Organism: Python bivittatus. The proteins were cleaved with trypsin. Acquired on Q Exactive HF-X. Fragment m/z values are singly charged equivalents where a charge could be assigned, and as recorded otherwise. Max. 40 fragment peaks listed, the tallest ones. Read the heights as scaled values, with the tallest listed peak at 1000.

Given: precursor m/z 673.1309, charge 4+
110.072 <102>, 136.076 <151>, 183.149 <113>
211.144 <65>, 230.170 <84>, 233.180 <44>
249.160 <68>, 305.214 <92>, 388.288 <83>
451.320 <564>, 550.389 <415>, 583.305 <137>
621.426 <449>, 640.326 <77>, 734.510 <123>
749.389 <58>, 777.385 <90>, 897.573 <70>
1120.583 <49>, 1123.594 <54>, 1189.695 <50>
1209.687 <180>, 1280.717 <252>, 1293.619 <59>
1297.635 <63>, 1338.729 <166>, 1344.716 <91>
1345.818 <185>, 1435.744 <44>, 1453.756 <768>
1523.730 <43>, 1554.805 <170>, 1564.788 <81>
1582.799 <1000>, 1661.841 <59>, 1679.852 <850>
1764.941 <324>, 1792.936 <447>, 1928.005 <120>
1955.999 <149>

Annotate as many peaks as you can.
451.320 y1; 550.389 y2; 621.426 y3; 734.510 y4; 897.573 y5; 583.305 b2; 640.326 b3; 777.385 b4; 1209.687 b5; 1338.729 b6; 1453.756 b7; 1582.799 b8; 1679.852 b9; 1792.936 b10; 1955.999 b11; 1435.744 b7-H2O; 1564.788 b8-H2O; 1661.841 b9-H2O; 749.389 a4; 1554.805 a8; 1764.941 a10; 1928.005 a11; 183.149 internal PI-CO; 211.144 internal PI; 110.072 imm H; 136.076 imm Y; 305.214 intact tag

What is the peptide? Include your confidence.
1) [TMTpro]-YDGHK[TMTpro]EDEPIYIAVK[TMTpro] | 0.99

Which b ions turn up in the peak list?
b2, b3, b4, b5, b6, b7, b8, b9, b10 and b11.

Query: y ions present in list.
y1, y2, y3, y4 and y5.

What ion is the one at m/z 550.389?
That peak, m/z 550.389, is y2: the last 2 residues (VK), charge 1+.